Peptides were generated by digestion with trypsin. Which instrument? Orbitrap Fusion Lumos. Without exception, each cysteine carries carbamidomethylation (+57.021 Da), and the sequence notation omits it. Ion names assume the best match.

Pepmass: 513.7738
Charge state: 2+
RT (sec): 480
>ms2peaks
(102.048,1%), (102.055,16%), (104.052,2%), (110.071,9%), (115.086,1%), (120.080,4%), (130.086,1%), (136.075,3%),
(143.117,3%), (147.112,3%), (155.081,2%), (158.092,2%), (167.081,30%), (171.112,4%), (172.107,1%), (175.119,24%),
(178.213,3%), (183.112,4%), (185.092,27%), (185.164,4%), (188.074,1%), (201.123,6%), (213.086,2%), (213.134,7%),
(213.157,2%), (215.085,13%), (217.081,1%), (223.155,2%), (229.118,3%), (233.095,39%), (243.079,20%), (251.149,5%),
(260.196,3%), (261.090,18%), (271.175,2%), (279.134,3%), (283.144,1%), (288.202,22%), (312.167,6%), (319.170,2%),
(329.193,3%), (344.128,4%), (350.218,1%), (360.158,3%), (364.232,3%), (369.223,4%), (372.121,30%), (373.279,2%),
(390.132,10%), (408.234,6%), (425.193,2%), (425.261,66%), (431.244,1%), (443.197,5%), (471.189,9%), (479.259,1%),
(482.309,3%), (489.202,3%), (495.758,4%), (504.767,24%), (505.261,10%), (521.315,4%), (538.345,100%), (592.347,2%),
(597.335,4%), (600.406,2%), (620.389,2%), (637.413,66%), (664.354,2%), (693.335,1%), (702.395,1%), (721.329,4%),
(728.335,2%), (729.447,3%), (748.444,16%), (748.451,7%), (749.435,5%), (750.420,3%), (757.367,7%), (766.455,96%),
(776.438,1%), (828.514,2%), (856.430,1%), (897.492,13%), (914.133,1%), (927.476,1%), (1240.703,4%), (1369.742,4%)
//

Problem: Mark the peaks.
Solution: {"175.12": "y1", "288.20": "y2", "425.26": "y3", "538.35": "y4", "637.41": "y5", "766.46": "y6", "897.49": "y7", "261.09": "b2", "390.13": "b3", "489.20": "b4", "158.09": "y1-NH3", "271.18": "y2-NH3", "408.23": "y3-NH3", "521.32": "y4-NH3", "620.39": "y5-NH3", "748.44": "y6-H2O", "749.44": "y6-NH3", "243.08": "b2-H2O", "372.12": "b3-H2O", "471.19": "b4-H2O", "721.33": "b6-H2O", "102.06": "a1", "233.10": "a2", "504.77": "precursor-H2O(2+)", "505.26": "precursor-NH3(2+)", "185.16": "int VL-CO", "201.12": "int EV-CO", "213.16": "int VL", "223.16": "int LH-CO", "229.12": "int EV", "251.15": "int LH", "350.22": "int VLH", "360.16": "int MEV", "364.23": "int LHL", "479.26": "int EVLH", "104.05": "immonium M", "110.07": "immonium H"}

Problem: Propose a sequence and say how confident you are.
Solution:
1) EMEVLHLR	0.99

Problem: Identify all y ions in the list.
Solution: y1, y2, y3, y4, y5, y6 and y7.